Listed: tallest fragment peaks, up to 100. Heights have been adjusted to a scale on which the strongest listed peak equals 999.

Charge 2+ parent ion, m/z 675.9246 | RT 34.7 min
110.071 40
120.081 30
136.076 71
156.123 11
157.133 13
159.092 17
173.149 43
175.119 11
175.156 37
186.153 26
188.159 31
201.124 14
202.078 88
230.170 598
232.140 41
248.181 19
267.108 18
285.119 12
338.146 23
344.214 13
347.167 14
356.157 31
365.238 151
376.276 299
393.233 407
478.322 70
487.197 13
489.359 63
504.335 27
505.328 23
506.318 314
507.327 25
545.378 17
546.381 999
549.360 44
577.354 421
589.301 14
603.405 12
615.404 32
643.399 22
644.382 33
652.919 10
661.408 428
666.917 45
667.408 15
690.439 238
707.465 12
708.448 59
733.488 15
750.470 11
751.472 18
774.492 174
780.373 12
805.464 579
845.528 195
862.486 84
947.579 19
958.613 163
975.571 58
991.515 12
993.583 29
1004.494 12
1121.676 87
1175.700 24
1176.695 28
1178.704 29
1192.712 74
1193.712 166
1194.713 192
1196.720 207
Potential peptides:
* [+229.1629]-YLALN[+0.9840]GIK[+229.1629] - 99%
PTMs: a TMT 6/10/11-plex tag on the N-terminus, deamidation on N5 and a TMT 6/10/11-plex tag on K8 | Elemental formula: C58[13C]8H109N11[15N]2O16 | Precursor mass error: +1.6 ppm | Backbone bonds with an ion: 7 of 7 | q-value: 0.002 | Protein: Aminopeptidase N (EU348_04220, A0A411DJC4) | Protein positions: 586-593
Peak assignments: 546.38 y3, 230.17 tag ion, 805.46 b5, 661.41 y4, 577.35 b3, 393.23 b1, 506.32 b2, 376.28 y1, 690.44 b4, 845.53 y6, 774.49 y5, 958.61 y7, 365.24 a1, 862.49 b6, 136.08 Imm-Y, 478.32 a2, 489.36 y2, 975.57 b7, 666.92 parent-H2O²⁺, 549.36 a3, 644.38 y4-NH3, 643.40 y4-H2O, 947.58 a7, 667.41 parent-NH3²⁺

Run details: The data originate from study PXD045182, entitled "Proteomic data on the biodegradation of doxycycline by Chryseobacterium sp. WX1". Taxon: Chryseobacterium sp. P567. Experimental condition: strain: WX1; material: cells; time: 24 h; medium: doxycycline degradation medium. Proteolysis was carried out with trypsin. Acquisition details: instrument Orbitrap Exploris 480, fragmentation HCD.